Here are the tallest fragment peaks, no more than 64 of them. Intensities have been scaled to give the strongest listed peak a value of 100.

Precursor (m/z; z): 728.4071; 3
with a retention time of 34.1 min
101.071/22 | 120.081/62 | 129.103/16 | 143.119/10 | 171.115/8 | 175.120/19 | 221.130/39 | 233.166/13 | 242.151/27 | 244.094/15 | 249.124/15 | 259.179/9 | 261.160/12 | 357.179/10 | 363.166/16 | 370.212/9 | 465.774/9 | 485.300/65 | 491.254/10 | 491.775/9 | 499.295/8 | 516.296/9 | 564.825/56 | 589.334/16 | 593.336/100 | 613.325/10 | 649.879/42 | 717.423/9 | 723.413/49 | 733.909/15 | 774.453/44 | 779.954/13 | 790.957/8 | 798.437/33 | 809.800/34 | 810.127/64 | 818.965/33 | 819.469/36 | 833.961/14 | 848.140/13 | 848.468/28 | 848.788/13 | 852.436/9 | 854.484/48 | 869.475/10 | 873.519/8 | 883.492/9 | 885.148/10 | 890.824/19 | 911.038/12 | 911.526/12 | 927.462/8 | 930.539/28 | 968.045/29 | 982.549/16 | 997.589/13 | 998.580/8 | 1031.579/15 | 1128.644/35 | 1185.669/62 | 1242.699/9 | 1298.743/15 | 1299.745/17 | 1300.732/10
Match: TFNLAGLQTSNLIIPDPGRR, probability 90%
PTMs: none
Calculated monoisotopic mass: 2182.1859 Da
Backbone bonds with an ion: 7 of 19
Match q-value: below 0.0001
Neutral mass: 2182.199 Da
Stretches of unproven order: T1-F2, G6-L7, Q8-D16, P17-R19
Annotation:
101.071 → immonium Q
120.081 → immonium F
175.120 → y1
221.130 → a2
242.151 → int LAG
249.124 → b2
363.166 → b3
370.212 → int AGLQ
485.300 → y4
733.909 → y13 2+
818.965 → y15 2+
819.469 → y15 2+ iso1
854.484 → y16 2+
911.038 → y17 2+
968.045 → y18 2+

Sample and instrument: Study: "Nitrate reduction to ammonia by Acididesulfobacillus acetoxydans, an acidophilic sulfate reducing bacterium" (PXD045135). Sample organism: Acididesulfobacillus acetoxydans. Experimental condition: strain: DSM 29876; material: cells; medium: anoxic basal medium with glycerol and yeast extract; time: mid-exponential phase; treatment: nitrate as electron acceptor (20 mM nitrate). The sample was digested using trypsin. The peptide ions were fragmented by HCD; the mass spectrometer was Orbitrap Exploris 480.